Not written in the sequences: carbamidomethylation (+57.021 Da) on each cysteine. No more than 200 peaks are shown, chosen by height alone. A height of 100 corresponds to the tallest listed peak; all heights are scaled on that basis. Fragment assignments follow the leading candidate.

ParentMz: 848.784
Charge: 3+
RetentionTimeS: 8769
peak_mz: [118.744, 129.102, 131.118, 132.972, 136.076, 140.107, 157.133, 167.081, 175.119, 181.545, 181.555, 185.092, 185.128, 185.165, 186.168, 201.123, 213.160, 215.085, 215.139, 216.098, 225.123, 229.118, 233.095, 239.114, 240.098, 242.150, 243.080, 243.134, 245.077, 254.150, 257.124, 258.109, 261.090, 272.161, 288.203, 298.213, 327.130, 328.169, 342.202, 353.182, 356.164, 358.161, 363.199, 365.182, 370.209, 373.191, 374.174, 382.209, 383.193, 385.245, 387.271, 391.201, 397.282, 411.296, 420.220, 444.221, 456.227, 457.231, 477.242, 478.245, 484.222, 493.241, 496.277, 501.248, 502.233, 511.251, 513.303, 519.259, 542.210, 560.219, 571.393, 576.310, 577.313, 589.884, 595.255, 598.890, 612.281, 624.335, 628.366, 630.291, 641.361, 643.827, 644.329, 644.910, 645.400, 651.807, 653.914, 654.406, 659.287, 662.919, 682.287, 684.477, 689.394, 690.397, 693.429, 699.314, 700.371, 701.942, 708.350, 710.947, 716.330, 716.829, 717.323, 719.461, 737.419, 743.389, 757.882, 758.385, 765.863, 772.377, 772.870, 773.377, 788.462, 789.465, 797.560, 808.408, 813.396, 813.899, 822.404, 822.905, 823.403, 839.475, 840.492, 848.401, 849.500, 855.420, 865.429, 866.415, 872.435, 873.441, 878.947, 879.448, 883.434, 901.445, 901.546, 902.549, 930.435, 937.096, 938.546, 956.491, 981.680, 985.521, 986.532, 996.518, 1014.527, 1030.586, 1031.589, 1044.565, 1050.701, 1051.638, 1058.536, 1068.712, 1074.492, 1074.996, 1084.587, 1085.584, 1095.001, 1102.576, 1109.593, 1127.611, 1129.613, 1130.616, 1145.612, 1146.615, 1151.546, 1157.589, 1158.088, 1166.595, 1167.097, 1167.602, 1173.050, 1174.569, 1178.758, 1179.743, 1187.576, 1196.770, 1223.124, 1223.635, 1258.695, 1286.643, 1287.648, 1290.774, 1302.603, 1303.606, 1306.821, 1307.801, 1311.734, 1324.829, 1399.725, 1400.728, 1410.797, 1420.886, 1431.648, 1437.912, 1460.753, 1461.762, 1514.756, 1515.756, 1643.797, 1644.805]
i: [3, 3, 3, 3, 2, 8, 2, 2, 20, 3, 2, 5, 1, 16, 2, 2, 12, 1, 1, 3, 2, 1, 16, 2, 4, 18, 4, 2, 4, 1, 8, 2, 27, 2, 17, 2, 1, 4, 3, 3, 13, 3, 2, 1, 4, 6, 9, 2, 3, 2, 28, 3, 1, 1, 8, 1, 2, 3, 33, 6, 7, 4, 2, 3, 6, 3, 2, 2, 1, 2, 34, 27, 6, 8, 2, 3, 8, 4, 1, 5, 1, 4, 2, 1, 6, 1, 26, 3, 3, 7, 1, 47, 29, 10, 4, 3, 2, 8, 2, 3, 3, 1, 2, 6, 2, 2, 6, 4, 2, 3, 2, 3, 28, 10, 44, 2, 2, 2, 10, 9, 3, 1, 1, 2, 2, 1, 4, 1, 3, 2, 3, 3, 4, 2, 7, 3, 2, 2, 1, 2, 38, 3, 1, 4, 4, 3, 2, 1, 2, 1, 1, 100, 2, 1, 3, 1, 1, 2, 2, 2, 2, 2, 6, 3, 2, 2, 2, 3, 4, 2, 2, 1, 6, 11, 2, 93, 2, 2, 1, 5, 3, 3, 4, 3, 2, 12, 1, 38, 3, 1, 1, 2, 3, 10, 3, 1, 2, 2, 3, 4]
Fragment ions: 175.119 = y1 | 185.165 = a2 | 186.168 = a2 13C | 213.160 = b2 | 342.202 = b3 | 358.161 = internal LED | 363.199 = y3 | 420.220 = y4 | 457.231 = b4 | 477.242 = y5 | 478.245 = y5 13C | 576.310 = y6 | 577.313 = y6 13C | 643.827 = b11++ | 644.329 = b11++ 13C | 659.287 = b6 | 689.394 = y7 | 690.397 = y7 13C | 700.371 = b12++ | 757.882 = b13++ | 758.385 = b13++ 13C | 772.377 = b7 | 788.462 = y8 | 789.465 = y8 13C | 813.396 = b14-H2O++ | 813.899 = b14-H2O++ 13C | 822.404 = b14++ | 822.905 = b14++ 13C | 823.403 = b14++ 13C2 | 878.947 = b15++ | 879.448 = b15++ 13C | 883.434 = b8-NH3 | 901.546 = y9 | 902.549 = y9 13C | 1030.586 = y10 | 1031.589 = y10 13C | 1044.565 = y19++ | 1084.587 = b9 | 1085.584 = b9 13C | 1127.611 = y11-H2O | 1145.612 = y11 | 1146.615 = y11 13C | 1157.589 = y21-H2O++ | 1158.088 = y21-H2O++ 13C | 1166.595 = y21++ | 1167.097 = y21++ 13C | 1167.602 = y21++ 13C2 | 1258.695 = y12 | 1286.643 = b11 | 1287.648 = b11 13C | 1399.725 = b12 | 1400.728 = b12 13C | 1460.753 = y14 | 1461.762 = y14 13C | 1514.756 = b13 | 1515.756 = b13 13C | 1643.797 = b14 | 1644.805 = b14 13C
Possible identities:
1. VLEDSDLKK[Propionyl]SDIDEIVLVGGSTR (60%)
2. VLEDSDLK[Propionyl]KSDIDEIVLVGGSTR (30%)
These differ only in where the modification sits.
Organism: Homo sapiens

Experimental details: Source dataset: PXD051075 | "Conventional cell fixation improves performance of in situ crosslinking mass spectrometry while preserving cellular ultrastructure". Organisms in this study: Escherichia coli and Homo sapiens. Experimental condition: strain: A549; material: cells; treatment: no fixation; dose: 1 mM labeling reagent; time: 30 min labeling; medium: Ham's F-12K with 10% FBS. Peptides were produced with trypsin as the protease. The peptide ions were fragmented by HCD; the mass spectrometer was Orbitrap Eclipse.